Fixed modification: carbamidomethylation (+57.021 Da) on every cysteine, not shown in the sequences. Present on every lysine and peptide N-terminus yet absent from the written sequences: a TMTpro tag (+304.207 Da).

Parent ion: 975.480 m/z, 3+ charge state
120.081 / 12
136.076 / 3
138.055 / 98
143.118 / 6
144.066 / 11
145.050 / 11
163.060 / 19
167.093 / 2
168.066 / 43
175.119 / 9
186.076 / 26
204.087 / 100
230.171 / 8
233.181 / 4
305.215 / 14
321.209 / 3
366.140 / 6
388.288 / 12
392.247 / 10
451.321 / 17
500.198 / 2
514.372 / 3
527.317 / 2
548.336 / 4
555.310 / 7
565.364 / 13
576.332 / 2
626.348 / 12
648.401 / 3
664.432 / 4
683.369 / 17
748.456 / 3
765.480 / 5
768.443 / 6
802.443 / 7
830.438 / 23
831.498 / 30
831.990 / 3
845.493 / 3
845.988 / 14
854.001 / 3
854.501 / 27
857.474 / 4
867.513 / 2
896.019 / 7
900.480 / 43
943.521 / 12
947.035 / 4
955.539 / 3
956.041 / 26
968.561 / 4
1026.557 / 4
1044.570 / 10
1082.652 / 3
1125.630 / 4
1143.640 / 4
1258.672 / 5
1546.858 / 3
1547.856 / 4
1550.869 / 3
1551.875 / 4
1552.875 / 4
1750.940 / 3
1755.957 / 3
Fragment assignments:
- y_1, 451.321
- y_2, 565.364
- y_3, 664.432
- y_4, 765.480
- y_7, 1082.652
- b_1, 392.247
- b_2, 555.310
- b_3, 626.348
- b_4, 683.369
- b_5, 830.438
- b_6, 943.521
- b_7, 1044.570
- b_8, 1143.640
- y_2-NH3, 548.336
- y_4-NH3, 748.456
- b_7-H2O, 1026.557
- b_8-H2O, 1125.630
- a_2, 527.317
- a_5, 802.443
- HexNAc fragment oxonium, 138.055
- HexNAc fragment oxonium, 144.066
- HexNAc-2H2O oxonium, 168.066
- HexNAc-H2O oxonium, 186.076
- HexNAc oxonium, 204.087
- HexHexNAc oxonium, 366.140
- Y0++, 854.501
- Y1++, 956.041
- imm(F), 120.081
- imm(Y), 136.076
- cleaved tag, 305.215
Candidate peptides:
  SYAGFLTVN[Glycan:HexNAc2Hex5]K 90%
Modifications: an N-glycan of composition HexNAc2Hex5 on N9 | Monoisotopic mass: 2923.4081 Da | Share of listed intensity explained: 69% | Bonds covered: 9 of 9 | Protein match: Probable serine carboxypeptidase CPVL (CPVL, Q9H3G5) | Taxon: Homo sapiens | Precursor neutral mass: 2923.418 Da | Order not fixed by the main ion series: none

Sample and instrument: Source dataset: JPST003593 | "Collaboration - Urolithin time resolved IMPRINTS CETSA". Organism of origin: Homo sapiens. Conditions of this sample: strain: HEK293; material: cells; fraction: 18. Enzyme: trypsin. The fragmentation method was HCD, and the measurements were made on Q Exactive.